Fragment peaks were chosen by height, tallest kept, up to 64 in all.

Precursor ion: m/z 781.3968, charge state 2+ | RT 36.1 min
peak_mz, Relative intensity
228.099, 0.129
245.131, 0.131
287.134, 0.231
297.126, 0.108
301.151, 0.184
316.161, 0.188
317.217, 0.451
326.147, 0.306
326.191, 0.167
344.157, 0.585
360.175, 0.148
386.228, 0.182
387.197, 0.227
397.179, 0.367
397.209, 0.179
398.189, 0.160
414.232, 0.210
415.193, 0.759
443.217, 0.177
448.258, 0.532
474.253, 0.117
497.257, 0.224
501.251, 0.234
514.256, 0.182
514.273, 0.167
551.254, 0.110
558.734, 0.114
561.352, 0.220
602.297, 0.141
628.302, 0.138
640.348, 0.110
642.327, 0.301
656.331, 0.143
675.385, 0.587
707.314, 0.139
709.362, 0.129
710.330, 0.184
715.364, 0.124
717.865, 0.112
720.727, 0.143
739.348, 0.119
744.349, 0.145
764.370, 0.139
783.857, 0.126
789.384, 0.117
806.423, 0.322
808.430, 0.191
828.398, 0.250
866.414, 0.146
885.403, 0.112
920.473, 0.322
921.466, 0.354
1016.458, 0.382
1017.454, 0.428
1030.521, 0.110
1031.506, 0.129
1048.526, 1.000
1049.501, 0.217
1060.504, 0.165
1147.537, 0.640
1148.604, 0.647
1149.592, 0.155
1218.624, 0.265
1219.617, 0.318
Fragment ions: int. LM = 245.131, int. ASGA = 287.134, a5 = 316.161, y3 = 317.217, b5-H2O = 326.147, b5 = 344.157, a6 = 387.197, b6-H2O = 397.179, b6 = 415.193, y4 = 448.258, b7 = 514.256, y5 = 561.352, b8 = 642.327, y6 = 675.385, b9-NH3 = 739.348, y7-NH3 = 789.384, y7 = 806.423, y8 = 920.473, y9-NH3 = 1031.506, y9 = 1048.526, y11 = 1218.624, y11 M+1 = 1219.617
Putative IDs:
1) GASGAAVQNMNLMLGK | 0.99
Modifications: none | Molecular formula: C64H112N20O21S2 | Explained intensity: 48% | Bond coverage: 9 of 15 | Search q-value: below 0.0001 | Taxon: Brucella abortus | Neutral mass: 1560.779 Da
Probable co-eluting peptide: AAASIMGMNNVYYR, 2+, precursor 780.87. Ions: b4 = 301.151, b5 = 414.232, b7 = 602.297, y6 = 828.398, y8 = 1016.458

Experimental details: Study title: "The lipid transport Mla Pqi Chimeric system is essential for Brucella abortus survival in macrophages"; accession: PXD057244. The analysed material came from Brucella abortus. The sample: material: cell lysate; extract: Strep-tag affinity pull-down of MpcA (MagStrep XT beads). Peptides were produced with trypsin as the protease. MS/MS acquired on timsTOF Pro.